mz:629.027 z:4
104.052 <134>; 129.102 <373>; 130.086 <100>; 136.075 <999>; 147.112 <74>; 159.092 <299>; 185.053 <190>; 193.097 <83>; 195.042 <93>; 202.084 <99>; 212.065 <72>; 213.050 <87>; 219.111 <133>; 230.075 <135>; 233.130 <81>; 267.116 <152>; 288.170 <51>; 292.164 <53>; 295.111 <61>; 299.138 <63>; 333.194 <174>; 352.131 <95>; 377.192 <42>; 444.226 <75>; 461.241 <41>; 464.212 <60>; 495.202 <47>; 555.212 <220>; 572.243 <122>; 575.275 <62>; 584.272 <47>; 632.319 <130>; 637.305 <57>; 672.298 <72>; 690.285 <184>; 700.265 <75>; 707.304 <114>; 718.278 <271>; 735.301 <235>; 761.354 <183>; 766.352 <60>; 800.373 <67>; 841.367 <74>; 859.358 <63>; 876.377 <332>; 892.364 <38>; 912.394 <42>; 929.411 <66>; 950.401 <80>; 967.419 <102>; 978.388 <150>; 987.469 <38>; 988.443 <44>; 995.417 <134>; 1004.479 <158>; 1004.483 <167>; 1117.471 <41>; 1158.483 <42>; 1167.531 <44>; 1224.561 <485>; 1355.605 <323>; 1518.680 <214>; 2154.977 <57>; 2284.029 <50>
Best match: DNEGRYPYYMGYKDEGNQWK 99%
Modified residues: none; Cleavages seen: 16 of 19; Protein match: Salivary lipocalin (TSGP1, F6K8G8); Position in protein: 75-94; Taxon: Ornithodoros moubata
Fragment ions:
  147.11 y1
  333.19 y2
  461.24 y3
  632.32 y5
  761.35 y6
  876.38 y7
  1004.48 y8
  1167.53 y9
  584.27 y9++
  1224.56 y10
  1355.61 y11
  1518.68 y12
  841.37 y13++
  2154.98 y17
  2284.03 y18
  230.08 b2
  572.24 b5
  735.30 b6
  995.42 b8
  1158.48 b9
  129.10 y1-H2O
  130.09 y1-NH3
  444.23 y3-NH3
  859.36 y7-NH3
  987.47 y8-NH3
  212.07 b2-H2O
  213.05 b2-NH3
  555.21 b5-NH3
  718.28 b6-NH3
  978.39 b8-NH3
  202.08 a2
  707.30 a6
  967.42 a8
  267.12 int YM-CO
  292.16 int YK
  295.11 int YM
  352.13 int YMG
  377.19 int GRY
  464.21 int GYKD
  104.05 immonium M
  136.08 immonium Y
  159.09 immonium W

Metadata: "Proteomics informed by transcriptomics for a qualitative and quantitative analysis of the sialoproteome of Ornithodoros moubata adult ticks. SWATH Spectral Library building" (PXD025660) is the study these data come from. The analysed material came from Ornithodoros moubata. Conditions of this sample: material: saliva; time: adult, newly moulted, 4 months old; treatment: pilocarpine-stimulated salivation. The protease used was trypsin. Which instrument? TripleTOF 6600.